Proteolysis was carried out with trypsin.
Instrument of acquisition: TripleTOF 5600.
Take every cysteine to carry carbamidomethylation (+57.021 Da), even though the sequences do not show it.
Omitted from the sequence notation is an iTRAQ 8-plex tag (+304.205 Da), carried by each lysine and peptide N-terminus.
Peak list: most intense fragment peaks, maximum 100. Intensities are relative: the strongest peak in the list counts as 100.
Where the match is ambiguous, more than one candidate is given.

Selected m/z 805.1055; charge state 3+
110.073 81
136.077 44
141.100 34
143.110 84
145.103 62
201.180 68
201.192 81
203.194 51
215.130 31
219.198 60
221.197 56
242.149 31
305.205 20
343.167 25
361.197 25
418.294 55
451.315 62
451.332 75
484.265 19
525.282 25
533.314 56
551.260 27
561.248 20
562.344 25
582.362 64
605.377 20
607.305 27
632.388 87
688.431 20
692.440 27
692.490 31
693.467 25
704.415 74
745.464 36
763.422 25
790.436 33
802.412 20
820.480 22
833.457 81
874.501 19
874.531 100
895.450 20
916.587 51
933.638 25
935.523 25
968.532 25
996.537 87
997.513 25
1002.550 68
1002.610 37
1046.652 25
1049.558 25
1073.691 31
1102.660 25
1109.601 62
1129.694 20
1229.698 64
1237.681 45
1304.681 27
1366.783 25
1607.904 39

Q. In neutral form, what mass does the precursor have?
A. It comes to 2412.295 Da, via (m/z − 1.00728) × 3.

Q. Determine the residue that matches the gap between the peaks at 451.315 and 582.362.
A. A difference of 131.047 is observed; it matches methionine (M), residue mass 131.040.

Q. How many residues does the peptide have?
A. 15 residues long.

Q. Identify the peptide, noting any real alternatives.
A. LGTQEYLQQLESHMK (firm, 99%)

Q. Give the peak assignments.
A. 110.073: immonium H | 136.077: immonium Y | 418.294: b(1) | 451.315: y(1) | 582.362: y(2) | 704.415: b(4) | 833.457: b(5) | 968.532: a(6) | 996.537: b(6) | 1109.601: b(7) | 1237.681: b(8) | 1304.681: y(8)

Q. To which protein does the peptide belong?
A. Enhancer of mRNA-decapping protein 4 (EDC4, A0ABI7W8D3), residues 1185 to 1199.

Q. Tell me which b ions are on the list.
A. b1, b4, b5, b6, b7 and b8.

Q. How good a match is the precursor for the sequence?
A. By calculation the m/z is 805.1050, which means an error of +0.6 ppm.